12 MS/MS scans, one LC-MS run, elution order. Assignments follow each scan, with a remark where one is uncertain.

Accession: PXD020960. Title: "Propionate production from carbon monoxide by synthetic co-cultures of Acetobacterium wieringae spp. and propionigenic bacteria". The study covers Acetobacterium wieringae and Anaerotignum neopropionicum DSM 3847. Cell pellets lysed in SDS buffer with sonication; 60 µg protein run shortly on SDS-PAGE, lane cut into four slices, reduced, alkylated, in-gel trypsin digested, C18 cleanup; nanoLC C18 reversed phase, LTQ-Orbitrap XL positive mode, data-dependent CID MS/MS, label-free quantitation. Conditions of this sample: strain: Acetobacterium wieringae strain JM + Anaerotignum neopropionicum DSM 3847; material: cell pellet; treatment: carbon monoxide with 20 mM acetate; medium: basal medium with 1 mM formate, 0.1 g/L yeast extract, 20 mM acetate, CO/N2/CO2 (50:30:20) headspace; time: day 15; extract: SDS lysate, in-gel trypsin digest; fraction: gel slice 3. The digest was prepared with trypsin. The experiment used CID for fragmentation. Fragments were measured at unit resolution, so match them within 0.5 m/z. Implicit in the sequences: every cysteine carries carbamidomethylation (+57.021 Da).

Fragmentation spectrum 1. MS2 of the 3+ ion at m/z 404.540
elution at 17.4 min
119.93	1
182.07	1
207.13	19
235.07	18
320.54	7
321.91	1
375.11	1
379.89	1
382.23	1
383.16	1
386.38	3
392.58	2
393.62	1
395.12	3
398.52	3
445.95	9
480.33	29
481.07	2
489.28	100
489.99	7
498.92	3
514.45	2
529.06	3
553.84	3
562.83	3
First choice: SFSPTERYPK, 60%
Marked peaks: 489.28 = y8^2 | 480.33 = y8-H2O^2 | 207.13 = a2 | 235.07 = b2 | 445.95 = y7^2 | 562.83 = y9^2 | 398.52 = precursor-H2O^3 | 553.84 = y9-H2O^2

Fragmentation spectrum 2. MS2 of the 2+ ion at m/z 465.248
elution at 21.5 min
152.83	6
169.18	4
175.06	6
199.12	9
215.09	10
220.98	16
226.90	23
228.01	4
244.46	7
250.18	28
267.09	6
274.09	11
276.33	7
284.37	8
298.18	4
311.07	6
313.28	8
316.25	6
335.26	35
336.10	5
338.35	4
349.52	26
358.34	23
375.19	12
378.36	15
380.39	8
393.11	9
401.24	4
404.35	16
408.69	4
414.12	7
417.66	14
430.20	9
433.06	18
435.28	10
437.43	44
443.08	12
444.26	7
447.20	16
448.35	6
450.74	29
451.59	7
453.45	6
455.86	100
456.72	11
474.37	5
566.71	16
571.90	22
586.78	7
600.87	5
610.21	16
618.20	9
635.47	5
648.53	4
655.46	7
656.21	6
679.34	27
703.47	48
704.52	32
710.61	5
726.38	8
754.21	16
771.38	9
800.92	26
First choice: LLMENPGR, 80%
Marked peaks: 455.86 = precursor-H2O^2 | 703.47 = y6 | 226.90 = b2 | 443.08 = y4 | 199.12 = a2 | 311.07 = y3-H2O | 175.06 = y1 | 408.69 = y7^2

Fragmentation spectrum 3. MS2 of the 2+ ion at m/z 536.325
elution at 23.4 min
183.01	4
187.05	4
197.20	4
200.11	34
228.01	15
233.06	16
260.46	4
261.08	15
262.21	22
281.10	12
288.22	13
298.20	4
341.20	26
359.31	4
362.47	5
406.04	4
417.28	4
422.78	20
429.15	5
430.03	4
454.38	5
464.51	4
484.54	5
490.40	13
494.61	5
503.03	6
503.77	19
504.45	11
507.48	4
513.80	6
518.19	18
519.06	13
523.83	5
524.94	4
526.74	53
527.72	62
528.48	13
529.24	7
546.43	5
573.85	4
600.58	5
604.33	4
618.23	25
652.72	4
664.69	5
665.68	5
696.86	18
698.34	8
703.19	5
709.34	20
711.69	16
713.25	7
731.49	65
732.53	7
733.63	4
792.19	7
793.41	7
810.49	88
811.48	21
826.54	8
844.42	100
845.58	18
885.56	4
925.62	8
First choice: NIILKVEDK, 90%
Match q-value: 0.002
Protein: Desulfoferrodoxin (dfx_1, A0A136WI22)
Protein positions: 13-21
Organism: Anaerotignum neopropionicum
Residues whose order the peaks leave open: N1-I2, V6-E7
Marked peaks: 844.42 = y7 | 810.49 = b7 | 731.49 = y6 | 527.72 = precursor-H2O^2 | 200.11 = a2 | 341.20 = b3 | 618.23 = y5 | 262.21 = y2 | 811.48 = b7 M+1 | 422.78 = y7^2 | 845.58 = y7 M+1 | 228.01 = b2 | 490.40 = y4 | 925.62 = b8 | 826.54 = y7-H2O | 793.41 = b7-NH3 | 732.53 = y6 M+1 | 454.38 = b4

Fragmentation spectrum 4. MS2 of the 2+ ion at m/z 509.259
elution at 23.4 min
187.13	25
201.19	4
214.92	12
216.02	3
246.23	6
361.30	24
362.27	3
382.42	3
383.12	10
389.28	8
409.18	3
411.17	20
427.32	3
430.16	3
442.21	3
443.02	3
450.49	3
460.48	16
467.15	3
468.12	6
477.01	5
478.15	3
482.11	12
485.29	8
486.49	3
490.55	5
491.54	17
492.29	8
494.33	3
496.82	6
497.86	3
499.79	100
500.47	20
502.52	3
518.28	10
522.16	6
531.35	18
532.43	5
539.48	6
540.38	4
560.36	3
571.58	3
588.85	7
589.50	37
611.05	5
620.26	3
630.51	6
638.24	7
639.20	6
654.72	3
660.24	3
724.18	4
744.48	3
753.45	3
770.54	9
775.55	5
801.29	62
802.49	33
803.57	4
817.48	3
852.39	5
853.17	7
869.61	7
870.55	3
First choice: EADIAELEK, 55%
Marked peaks: 499.79 = precursor-H2O^2 | 589.50 = y5 | 411.17 = b4-H2O | 482.11 = b5-H2O | 518.28 = y4 | 389.28 = y3 | 201.19 = b2 | 817.48 = y7

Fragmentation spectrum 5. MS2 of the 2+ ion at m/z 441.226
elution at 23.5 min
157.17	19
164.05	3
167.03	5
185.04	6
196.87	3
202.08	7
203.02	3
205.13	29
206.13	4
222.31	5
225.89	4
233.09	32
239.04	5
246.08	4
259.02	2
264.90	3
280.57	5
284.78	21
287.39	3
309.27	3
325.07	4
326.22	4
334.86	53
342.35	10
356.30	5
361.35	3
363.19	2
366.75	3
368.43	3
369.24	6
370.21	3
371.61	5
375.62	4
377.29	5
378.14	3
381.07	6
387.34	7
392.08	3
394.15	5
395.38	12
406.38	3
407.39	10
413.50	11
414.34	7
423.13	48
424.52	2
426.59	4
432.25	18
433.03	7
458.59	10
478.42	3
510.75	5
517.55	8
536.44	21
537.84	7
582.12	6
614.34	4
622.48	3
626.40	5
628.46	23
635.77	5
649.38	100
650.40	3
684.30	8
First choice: no peptide assigned

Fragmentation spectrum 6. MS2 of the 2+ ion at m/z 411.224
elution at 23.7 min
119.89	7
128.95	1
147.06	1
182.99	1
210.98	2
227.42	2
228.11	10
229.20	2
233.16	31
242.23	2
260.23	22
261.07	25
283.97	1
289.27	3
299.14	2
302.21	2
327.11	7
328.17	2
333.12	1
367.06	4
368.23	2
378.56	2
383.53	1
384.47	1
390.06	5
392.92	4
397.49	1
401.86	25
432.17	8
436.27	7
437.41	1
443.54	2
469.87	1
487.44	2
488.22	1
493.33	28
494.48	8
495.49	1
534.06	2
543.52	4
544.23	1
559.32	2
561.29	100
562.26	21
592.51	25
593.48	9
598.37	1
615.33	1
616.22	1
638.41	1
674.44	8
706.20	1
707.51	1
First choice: FLEGDIK, 85%
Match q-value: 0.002
Protein: 4-hydroxy-tetrahydrodipicolinate synthase (dapA, A0A136WD15)
Protein positions: 223-229
Organism: Anaerotignum neopropionicum
Residues whose order the peaks leave open: G4-D5, I6-K7
Marked peaks: 561.29 = y5 | 233.16 = a2 | 261.07 = b2 | 260.23 = y2 | 674.44 = y6 | 432.17 = y4 | 390.06 = b3 | 242.23 = y2-H2O

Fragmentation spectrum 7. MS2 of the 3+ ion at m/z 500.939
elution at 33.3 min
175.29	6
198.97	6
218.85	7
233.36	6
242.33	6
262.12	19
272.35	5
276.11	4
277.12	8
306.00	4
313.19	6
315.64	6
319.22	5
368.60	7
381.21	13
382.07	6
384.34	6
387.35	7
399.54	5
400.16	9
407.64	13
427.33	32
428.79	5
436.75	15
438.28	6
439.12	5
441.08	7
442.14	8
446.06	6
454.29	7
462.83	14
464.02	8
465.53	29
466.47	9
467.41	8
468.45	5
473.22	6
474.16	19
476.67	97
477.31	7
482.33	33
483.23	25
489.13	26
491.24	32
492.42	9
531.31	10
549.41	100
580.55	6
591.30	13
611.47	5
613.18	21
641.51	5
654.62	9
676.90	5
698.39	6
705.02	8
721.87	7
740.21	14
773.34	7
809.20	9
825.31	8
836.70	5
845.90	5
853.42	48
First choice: LQANKRLQNEMR, 35%
Marked peaks: 549.41 = y4 | 476.67 = b8^2 | 427.33 = b4 | 474.16 = y7^2 | 531.31 = y4-H2O | 313.19 = b3 | 242.33 = b2

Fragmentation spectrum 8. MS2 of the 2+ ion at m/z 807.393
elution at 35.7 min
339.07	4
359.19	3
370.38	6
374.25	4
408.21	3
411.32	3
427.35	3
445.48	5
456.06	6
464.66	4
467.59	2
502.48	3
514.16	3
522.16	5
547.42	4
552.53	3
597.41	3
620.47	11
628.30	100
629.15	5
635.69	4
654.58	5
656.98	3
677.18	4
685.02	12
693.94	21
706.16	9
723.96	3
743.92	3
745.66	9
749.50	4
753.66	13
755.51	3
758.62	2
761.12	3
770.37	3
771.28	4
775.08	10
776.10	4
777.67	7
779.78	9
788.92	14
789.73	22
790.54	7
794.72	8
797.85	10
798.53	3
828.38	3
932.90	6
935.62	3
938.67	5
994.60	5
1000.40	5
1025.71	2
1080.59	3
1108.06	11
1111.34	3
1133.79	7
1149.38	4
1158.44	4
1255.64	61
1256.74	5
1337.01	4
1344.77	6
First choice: NIMPPEAIQNAMER, 65%
Marked peaks: 628.30 = y11^2 | 1255.64 = y11 | 693.94 = y12^2 | 753.66 = b7 | 685.02 = y12-H2O^2 | 620.47 = y5 | 994.60 = b9 | 1256.74 = y11 M+1 | 1080.59 = a10 | 359.19 = b3

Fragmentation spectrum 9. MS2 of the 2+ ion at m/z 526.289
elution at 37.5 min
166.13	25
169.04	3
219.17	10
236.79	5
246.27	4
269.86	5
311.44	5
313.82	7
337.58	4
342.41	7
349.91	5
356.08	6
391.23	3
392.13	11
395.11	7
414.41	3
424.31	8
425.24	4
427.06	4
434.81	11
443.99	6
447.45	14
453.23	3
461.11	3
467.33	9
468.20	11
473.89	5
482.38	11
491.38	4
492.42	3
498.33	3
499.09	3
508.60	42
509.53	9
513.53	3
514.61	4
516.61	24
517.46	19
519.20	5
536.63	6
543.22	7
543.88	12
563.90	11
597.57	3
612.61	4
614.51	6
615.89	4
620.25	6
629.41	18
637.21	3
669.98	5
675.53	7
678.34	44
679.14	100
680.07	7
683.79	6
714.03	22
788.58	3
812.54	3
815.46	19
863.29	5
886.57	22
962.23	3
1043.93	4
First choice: unassigned

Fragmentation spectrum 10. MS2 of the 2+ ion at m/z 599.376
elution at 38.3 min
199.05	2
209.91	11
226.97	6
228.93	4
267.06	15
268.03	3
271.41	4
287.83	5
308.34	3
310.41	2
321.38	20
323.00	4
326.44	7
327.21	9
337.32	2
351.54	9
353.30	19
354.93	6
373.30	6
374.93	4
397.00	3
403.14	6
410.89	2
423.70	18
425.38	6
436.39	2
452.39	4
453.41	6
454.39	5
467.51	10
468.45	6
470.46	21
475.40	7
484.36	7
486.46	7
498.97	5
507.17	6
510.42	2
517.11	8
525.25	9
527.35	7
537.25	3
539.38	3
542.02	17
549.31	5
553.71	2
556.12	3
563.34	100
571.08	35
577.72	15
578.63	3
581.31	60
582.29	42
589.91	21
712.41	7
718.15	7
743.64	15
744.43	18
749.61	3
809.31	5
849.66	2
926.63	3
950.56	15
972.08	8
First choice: no confident match

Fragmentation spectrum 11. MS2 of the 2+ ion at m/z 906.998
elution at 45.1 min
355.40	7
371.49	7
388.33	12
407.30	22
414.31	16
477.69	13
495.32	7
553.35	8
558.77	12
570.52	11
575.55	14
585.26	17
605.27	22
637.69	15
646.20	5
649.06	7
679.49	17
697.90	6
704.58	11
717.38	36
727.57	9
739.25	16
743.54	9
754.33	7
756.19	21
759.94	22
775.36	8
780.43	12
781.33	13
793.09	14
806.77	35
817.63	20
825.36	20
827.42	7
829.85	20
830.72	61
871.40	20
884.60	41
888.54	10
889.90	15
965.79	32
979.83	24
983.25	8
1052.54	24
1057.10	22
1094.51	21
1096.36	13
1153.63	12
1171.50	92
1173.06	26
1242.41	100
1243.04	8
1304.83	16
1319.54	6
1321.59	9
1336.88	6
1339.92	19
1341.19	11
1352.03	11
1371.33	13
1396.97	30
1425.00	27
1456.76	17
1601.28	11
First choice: SLGDVVANNLLNEDVIK, 80%
Marked peaks: 1242.41 = y11 | 1171.50 = y10 | 717.38 = y6 | 806.77 = y15^2 | 756.19 = b8 | 585.26 = y5-H2O | 739.25 = b8-NH3 | 1096.36 = b11 | 1321.59 = b13-H2O | 553.35 = b6-H2O | 983.25 = b10

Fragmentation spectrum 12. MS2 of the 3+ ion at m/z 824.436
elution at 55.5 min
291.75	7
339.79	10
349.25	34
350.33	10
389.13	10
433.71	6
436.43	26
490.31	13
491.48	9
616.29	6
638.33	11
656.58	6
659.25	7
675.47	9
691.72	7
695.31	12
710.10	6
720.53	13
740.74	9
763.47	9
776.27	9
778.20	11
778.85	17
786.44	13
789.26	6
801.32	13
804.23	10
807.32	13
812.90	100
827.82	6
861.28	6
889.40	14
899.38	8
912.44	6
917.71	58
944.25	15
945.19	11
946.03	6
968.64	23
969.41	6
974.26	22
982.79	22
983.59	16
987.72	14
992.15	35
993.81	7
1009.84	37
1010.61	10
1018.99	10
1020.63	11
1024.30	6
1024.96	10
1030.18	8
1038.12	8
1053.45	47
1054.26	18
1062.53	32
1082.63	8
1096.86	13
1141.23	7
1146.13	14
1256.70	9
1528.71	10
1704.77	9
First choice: AGM[Oxidation]LTPEDIPPEIVALIGTTSSSR, 70%
Marked peaks: 917.71 = b18^2 | 1053.45 = b21-H2O^2 | 1009.84 = b20-H2O^2 | 349.25 = y3 | 1062.53 = b21^2 | 436.43 = y4 | 982.79 = y19-H2O^2 | 944.25 = b9 | 889.40 = b17^2 | 490.31 = b5 | 1096.86 = b22-H2O^2 | 695.31 = y7 | 638.33 = y6 | 945.19 = b9 M+1 | 389.13 = b4 | 1018.99 = b20^2 | 350.33 = y3 M+1 | 740.74 = b14^2 | 776.27 = b15^2